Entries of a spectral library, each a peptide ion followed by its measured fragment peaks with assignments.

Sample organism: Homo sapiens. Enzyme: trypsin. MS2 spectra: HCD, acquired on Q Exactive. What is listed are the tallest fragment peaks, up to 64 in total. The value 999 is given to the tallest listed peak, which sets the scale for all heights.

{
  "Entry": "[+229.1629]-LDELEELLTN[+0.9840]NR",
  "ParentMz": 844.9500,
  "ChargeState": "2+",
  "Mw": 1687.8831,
  "m_z": [101.071, 102.055, 110.072, 120.081, 136.076, 166.086, 175.119, 183.113, 184.096, 185.091, 200.139, 201.124, 211.108, 228.134, 229.117, 230.170, 243.133, 247.129, 263.070, 271.129, 284.124, 289.162, 290.169, 294.145, 340.151, 343.254, 376.276, 378.095, 404.188, 418.164, 458.283, 463.308, 477.166, 505.318, 539.275, 559.326, 587.326, 592.351, 604.387, 618.404, 646.349, 648.216, 673.329, 691.422, 700.401, 732.404, 751.455, 761.369, 777.367, 822.493, 829.445, 893.536, 908.438, 930.492, 931.478, 958.493, 979.478, 1043.529, 1050.514, 1071.577, 1090.623, 1184.665, 1400.727, 1532.770],
  "relInt": [60, 127, 209, 670, 70, 54, 212, 61, 71, 60, 77, 74, 54, 101, 101, 547, 67, 71, 126, 231, 182, 999, 81, 72, 124, 54, 562, 261, 81, 127, 186, 146, 98, 386, 74, 55, 108, 190, 238, 105, 58, 88, 66, 80, 97, 80, 259, 209, 66, 252, 151, 160, 105, 61, 61, 225, 111, 107, 129, 173, 103, 64, 122, 57],
  "ann": ["", "imm E", "", "", "", "", "y_1", "", "", "", "", "", "", "", "", "tag ion", "", "", "", "", "", "y_2", "", "", "", "b_1", "", "", "y_3", "", "b_2", "", "", "", "", "a_3", "b_3", "", "", "", "", "", "", "", "b_4", "", "", "", "", "", "b_5", "", "", "a_6", "", "b_6", "", "", "", "b_7", "", "b_8", "b_10", ""]
}
Confidence: very high, 99%

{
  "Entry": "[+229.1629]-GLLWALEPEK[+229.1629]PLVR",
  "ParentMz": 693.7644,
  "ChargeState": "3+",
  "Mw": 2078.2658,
  "m_z": [102.055, 110.072, 120.081, 136.076, 159.092, 175.119, 217.134, 230.170, 235.144, 236.103, 245.129, 248.181, 287.192, 314.149, 332.160, 349.245, 363.213, 372.282, 376.276, 377.239, 400.276, 421.295, 429.178, 447.188, 462.328, 484.327, 485.364, 490.323, 513.361, 534.343, 538.338, 539.340, 584.361, 638.408, 641.420, 656.397, 671.445, 699.440, 719.413, 747.407, 770.477, 784.472, 791.304, 798.483, 801.472, 806.443, 816.428, 834.439, 841.588, 883.562, 893.564, 910.559, 911.563, 916.500, 961.580, 962.080, 1003.530, 1012.606, 1050.662, 1067.679, 1196.720, 1280.618, 1309.805, 1380.845],
  "relInt": [50, 74, 124, 423, 157, 218, 214, 517, 54, 53, 98, 61, 115, 46, 70, 66, 81, 114, 399, 354, 241, 88, 81, 146, 118, 114, 47, 913, 356, 310, 44, 999, 83, 352, 58, 148, 67, 292, 63, 184, 399, 55, 49, 54, 137, 128, 157, 396, 59, 124, 46, 47, 62, 80, 107, 151, 90, 139, 56, 308, 81, 106, 52, 55],
  "ann": ["imm E", "", "", "", "imm W", "y_1", "", "tag ion", "", "", "", "", "b_1", "", "", "", "", "a_2", "", "", "b_2", "y_5^2", "", "", "", "y_4", "a_3", "", "b_3", "y_7^2", "", "", "internal PEK[+229.1629]", "", "", "", "a_4", "b_4", "", "", "b_5", "", "", "b_10^2", "", "", "", "", "y_5", "b_6", "internal PEK[+229.1629]PLV", "", "", "", "", "", "", "b_7", "y_7-NH3", "y_7", "y_8", "", "y_9", "y_10"]
}
Confidence: very high, 99%

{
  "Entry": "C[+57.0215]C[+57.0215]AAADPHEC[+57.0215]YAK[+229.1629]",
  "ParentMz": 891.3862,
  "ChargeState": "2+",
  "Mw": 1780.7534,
  "m_z": [110.072, 133.043, 139.051, 143.081, 161.038, 162.103, 166.061, 178.065, 204.081, 207.125, 210.087, 230.060, 230.171, 232.076, 235.120, 239.114, 249.100, 267.110, 284.069, 293.075, 300.118, 301.097, 303.112, 304.042, 318.119, 321.069, 350.146, 364.163, 374.150, 375.079, 376.277, 392.107, 418.126, 447.314, 463.143, 489.169, 518.758, 523.753, 524.192, 558.281, 567.285, 610.378, 649.203, 659.259, 687.249, 737.411, 738.413, 758.291, 769.404, 770.408, 881.440, 882.423, 883.321, 899.451, 901.440, 977.426, 978.442, 1036.514, 1042.490, 1043.492, 1115.545, 1133.565, 1248.571, 1319.602],
  "relInt": [481, 276, 175, 36, 62, 71, 248, 621, 93, 241, 40, 184, 404, 78, 867, 34, 34, 187, 72, 106, 33, 557, 139, 38, 68, 575, 38, 188, 34, 110, 491, 932, 36, 515, 248, 71, 400, 121, 95, 62, 523, 425, 81, 65, 68, 37, 69, 96, 77, 894, 154, 36, 39, 999, 73, 71, 109, 271, 61, 88, 34, 885, 74, 66],
  "ann": ["imm H", "a_1", "", "internal AA", "", "", "", "", "internal C[+57.0215]A-CO", "internal PH-CO", "", "", "tag ion", "internal C[+57.0215]A", "internal PH", "internal HE-CO", "internal HE-H2O", "internal HE", "", "a_2", "", "", "internal C[+57.0215]AA", "", "", "b_2", "internal DPH", "internal PHE", "internal C[+57.0215]AAA", "", "y_1", "b_3", "", "y_2", "b_4", "", "y_6^2", "", "internal PHEC[+57.0215]", "y_7-H2O^2", "y_7^2", "y_3", "b_6", "", "", "", "", "internal PHEC[+57.0215]YA", "", "y_4", "y_5-H2O", "y_5-NH3", "b_8", "y_5", "", "", "", "y_6", "", "", "y_7-H2O", "y_7", "", ""]
}
Confidence: very high, 99%

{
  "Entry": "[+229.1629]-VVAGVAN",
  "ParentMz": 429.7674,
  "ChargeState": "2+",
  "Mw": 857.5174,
  "m_z": [110.072, 115.855, 133.061, 148.770, 159.092, 187.072, 204.097, 230.170, 301.244, 329.240, 334.835, 390.833, 458.280, 499.344, 555.363, 556.367, 627.436, 655.436, 747.657],
  "relInt": [77, 29, 819, 28, 32, 139, 44, 138, 122, 215, 36, 39, 32, 219, 42, 999, 175, 381, 31],
  "ann": ["", "", "y_1", "", "", "y_2-NH3", "y_2", "tag ion", "a_1", "b_1", "", "", "", "b_3", "", "b_4", "a_5", "b_5", ""]
}
Confidence: very high, 98%

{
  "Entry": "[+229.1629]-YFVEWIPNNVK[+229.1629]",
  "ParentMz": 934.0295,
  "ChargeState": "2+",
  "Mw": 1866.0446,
  "m_z": [110.072, 120.081, 136.076, 159.092, 173.150, 175.119, 175.157, 188.160, 229.167, 230.171, 248.182, 273.213, 280.165, 287.192, 301.208, 326.147, 343.256, 345.199, 365.240, 372.243, 372.282, 376.277, 393.234, 400.276, 473.330, 475.345, 503.320, 531.318, 538.820, 540.304, 570.380, 589.385, 591.335, 611.373, 639.372, 640.367, 668.890, 686.392, 704.414, 740.414, 768.415, 799.470, 800.485, 900.519, 901.059, 901.539, 902.980, 913.561, 917.495, 924.495, 926.495, 954.495, 1004.512, 1067.579, 1333.717, 1334.715, 1361.693, 1385.725, 1429.836, 1650.807, 1706.844, 1707.909, 1708.895, 1711.862],
  "relInt": [187, 172, 74, 88, 52, 214, 63, 99, 53, 999, 200, 71, 53, 158, 123, 50, 52, 109, 89, 59, 164, 391, 240, 251, 128, 64, 68, 206, 50, 220, 77, 49, 61, 51, 199, 49, 54, 48, 66, 62, 467, 65, 678, 50, 146, 74, 146, 79, 51, 56, 116, 253, 50, 166, 118, 257, 55, 92, 59, 48, 66, 124, 164, 77],
  "ann": ["", "imm F", "imm Y", "imm W", "", "", "", "", "", "tag ion", "", "", "", "", "", "internal PNN", "", "", "a_1", "", "", "y_1", "b_1", "", "", "y_2", "", "", "", "b_2", "", "y_3", "", "a_3", "b_3", "", "", "", "", "", "b_4", "", "y_5", "", "", "", "", "y_6", "", "", "a_5", "b_5", "", "b_6", "", "", "", "", "", "", "", "", "", ""]
}
Confidence: very high, 99%

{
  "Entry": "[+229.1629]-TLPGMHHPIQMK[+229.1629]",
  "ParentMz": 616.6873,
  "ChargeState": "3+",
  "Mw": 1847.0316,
  "m_z": [101.071, 110.072, 120.081, 136.076, 155.127, 158.092, 159.134, 173.149, 175.120, 175.157, 183.150, 186.153, 188.160, 211.145, 229.168, 230.171, 235.120, 248.181, 273.212, 287.192, 303.222, 315.259, 330.267, 331.220, 339.203, 343.253, 376.276, 400.278, 416.306, 419.744, 433.299, 444.304, 464.246, 473.331, 477.323, 482.780, 488.272, 490.323, 492.806, 502.268, 507.318, 561.352, 585.888, 593.330, 598.377, 599.373, 618.352, 635.375, 653.384, 701.426, 702.420, 721.439, 726.712, 729.418, 748.451, 828.487, 838.477, 845.515, 847.494, 866.478, 975.543, 1074.646, 1075.596, 1076.597],
  "relInt": [36, 999, 33, 57, 12, 13, 12, 12, 59, 31, 77, 13, 41, 31, 12, 472, 34, 402, 13, 38, 14, 36, 15, 98, 39, 90, 189, 19, 30, 13, 56, 166, 14, 36, 14, 29, 31, 42, 15, 12, 110, 33, 61, 30, 100, 39, 45, 136, 16, 121, 37, 13, 14, 245, 49, 12, 106, 254, 42, 160, 12, 15, 19, 54],
  "ann": ["imm Q", "imm H", "", "", "", "", "", "", "", "", "internal LP-CO", "", "", "internal LP", "", "tag ion", "internal HP", "", "", "", "a_1", "", "", "b_1", "internal PIQ", "", "y_1", "", "a_2", "", "", "b_2", "", "", "", "", "", "", "", "b_7^2", "y_2", "", "", "", "b_4", "", "y_3-NH3", "y_3", "", "a_5", "", "", "", "b_5", "", "y_5-NH3", "a_6", "y_5", "", "b_6", "", "", "", ""]
}
Confidence: very high, 99%